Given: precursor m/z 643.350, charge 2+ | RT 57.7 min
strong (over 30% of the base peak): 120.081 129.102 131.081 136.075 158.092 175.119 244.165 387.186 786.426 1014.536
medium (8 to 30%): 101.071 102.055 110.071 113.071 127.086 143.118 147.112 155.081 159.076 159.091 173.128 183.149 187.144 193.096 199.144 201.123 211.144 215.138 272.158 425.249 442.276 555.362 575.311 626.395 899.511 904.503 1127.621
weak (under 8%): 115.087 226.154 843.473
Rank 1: [+57.0215]-TIDIC[+57.0215]AIGPLR
Assignment confidence: medium, 80%
Other possibilities: none in contention
Annotated peaks: y1 +R at 175.119, y4 +GPL at 442.276, y5 +I at 555.362, y6 +A at 626.395, y7 +C[+57.0215] at 786.426, y8 +I at 899.511, y9 +D at 1014.536, y10 +I at 1127.621, b1 +[+57.0215]-T at 159.076, b2 +I at 272.158, b3 +D at 387.186, y1-NH3 at 158.092, y4-NH3 at 425.249, a1 at 131.081, a2 at 244.165, internal-GP-CO at 127.086, internal-GP at 155.081, internal-PL-CO at 183.149, internal-PL at 211.144

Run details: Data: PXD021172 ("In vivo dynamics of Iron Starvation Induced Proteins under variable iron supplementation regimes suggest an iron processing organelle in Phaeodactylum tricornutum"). The origin of the sample is Phaeodactylum tricornutum. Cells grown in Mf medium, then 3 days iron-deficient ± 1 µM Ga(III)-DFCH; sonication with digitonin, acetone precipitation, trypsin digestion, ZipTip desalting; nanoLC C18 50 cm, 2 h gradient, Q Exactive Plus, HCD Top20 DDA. Sample conditions: material: cells. Digest: trypsin. Acquisition was done on Q Exactive Plus.